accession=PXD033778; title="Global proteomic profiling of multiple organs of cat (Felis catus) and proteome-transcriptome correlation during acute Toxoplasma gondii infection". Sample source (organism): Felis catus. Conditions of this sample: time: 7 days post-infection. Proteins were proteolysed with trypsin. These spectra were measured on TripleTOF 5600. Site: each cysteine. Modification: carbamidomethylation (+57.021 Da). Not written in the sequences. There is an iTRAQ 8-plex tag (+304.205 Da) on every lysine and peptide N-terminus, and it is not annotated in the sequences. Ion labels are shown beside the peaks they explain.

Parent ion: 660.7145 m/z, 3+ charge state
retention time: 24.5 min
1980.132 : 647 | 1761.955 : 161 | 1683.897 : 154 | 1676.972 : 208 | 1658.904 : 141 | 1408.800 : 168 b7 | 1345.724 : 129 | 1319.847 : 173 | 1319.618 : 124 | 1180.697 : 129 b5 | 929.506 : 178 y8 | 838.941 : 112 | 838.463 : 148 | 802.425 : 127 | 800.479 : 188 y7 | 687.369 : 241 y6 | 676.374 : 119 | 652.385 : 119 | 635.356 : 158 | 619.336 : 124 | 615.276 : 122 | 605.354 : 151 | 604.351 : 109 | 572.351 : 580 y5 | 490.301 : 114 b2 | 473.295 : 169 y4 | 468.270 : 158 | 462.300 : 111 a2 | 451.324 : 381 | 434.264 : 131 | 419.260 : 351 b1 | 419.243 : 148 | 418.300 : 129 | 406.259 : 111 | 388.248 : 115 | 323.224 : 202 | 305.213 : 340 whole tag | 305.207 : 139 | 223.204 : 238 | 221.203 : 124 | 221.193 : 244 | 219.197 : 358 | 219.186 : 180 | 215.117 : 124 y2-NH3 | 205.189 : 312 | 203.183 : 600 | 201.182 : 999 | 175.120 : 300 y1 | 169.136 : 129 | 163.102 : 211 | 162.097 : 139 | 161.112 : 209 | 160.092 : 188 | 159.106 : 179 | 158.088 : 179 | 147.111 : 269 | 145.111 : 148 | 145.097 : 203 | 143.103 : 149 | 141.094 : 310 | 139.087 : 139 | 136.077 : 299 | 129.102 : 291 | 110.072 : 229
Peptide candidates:
* NAKEEIDVLQGR [near certain]
Modified residues: only the fixed ones; Theoretical neutral mass: 1979.1261 Da; Precursor mass error: -2.2 ppm; Explained intensity: 22%; Cleavages seen: 8 of 11; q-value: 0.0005; Species: Felis catus; Observed mass: 1979.122 Da; Order not fixed by the main ion series: K3-E4, L9-G11